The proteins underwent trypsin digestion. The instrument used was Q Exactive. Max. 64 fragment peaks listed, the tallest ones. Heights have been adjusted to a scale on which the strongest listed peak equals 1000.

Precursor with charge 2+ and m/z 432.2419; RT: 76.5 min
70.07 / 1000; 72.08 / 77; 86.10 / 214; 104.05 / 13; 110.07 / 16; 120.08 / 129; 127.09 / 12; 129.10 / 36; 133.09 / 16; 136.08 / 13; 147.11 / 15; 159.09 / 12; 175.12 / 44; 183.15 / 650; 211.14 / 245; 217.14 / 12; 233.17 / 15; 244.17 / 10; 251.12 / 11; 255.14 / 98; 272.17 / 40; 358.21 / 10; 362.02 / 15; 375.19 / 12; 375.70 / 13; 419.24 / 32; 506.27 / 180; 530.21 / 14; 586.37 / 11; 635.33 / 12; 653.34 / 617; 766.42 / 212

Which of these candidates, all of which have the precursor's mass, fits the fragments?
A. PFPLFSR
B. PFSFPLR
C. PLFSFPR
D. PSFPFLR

C
Count of matched b and y ions: 2 for A, 2 for B, 8 for C and 2 for D.

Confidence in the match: very strong, 99%
Marked peaks:
- 175.12: y1
- 272.17: y2
- 419.24: y3
- 506.27: y4
- 653.34: y5
- 766.42: y6
- 211.14: b2
- 358.21: b3
- 255.14: y2-NH3
- 635.33: y5-H2O
- 183.15: a2
- 70.07: immonium P
- 86.10: immonium L/I
- 120.08: immonium F